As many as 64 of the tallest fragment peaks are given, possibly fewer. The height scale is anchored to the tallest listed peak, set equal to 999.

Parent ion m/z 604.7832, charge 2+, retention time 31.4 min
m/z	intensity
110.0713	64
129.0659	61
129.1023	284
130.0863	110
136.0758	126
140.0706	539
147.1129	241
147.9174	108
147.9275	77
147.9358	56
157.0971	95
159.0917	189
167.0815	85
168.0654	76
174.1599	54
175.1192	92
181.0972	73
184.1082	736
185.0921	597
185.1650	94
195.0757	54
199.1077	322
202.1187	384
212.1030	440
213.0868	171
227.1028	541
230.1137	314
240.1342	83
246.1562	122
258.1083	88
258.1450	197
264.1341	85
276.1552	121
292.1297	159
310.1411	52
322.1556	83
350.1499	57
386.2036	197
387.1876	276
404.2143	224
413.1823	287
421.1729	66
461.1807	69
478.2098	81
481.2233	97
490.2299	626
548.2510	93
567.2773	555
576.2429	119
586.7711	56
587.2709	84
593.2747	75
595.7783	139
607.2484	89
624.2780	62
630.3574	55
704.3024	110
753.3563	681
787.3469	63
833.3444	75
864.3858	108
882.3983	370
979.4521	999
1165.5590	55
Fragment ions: y1-H2O (129.1023), y1-NH3 (130.0863), Y immonium (136.0758), y1 (147.1129), W immonium (159.0917), int. TP-H2O (181.0972), int. TP (199.1077), a2 (202.1187), b2-H2O (212.1030), b2-NH3 (213.0868), int. PE (227.1028), b2 (230.1137), int. QE (258.1083), y2-H2O (258.1450), int. YQ-CO (264.1341), y2 (276.1552), int. YQ (292.1297), b3-NH3 (310.1411), int. WY-CO (322.1556), int. WY (350.1499), y3-H2O (386.2036), y3-NH3 (387.1876), y3 (404.2143), int. PEW (413.1823), int. YQE (421.1729), int. WYQ (478.2098), y7-H2O 2+ (481.2233), y7 2+ (490.2299), y4 (567.2773), int. PEWY (576.2429), p-H2O 2+ (595.7783), int. EWYQ (607.2484), b5-H2O (624.2780), int. PEWYQ (704.3024), y5 (753.3563), b6-H2O (787.3469), int. PEWYQE (833.3444), y6-H2O (864.3858), y6 (882.3983), y7 (979.4521)
Suggested sequence: QTPEWYQEK
How sure: very high, 99%
Other candidates: none
Modified residues: none; Molecular formula: C55H77N13O18; Monoisotopic mass: 1207.5510 Da; Error: +0.7 ppm; Residues the ladder does not order: Q1-T2

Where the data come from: Protease used: trypsin. The peptide ions were fragmented by HCD; the mass spectrometer was Orbitrap Fusion.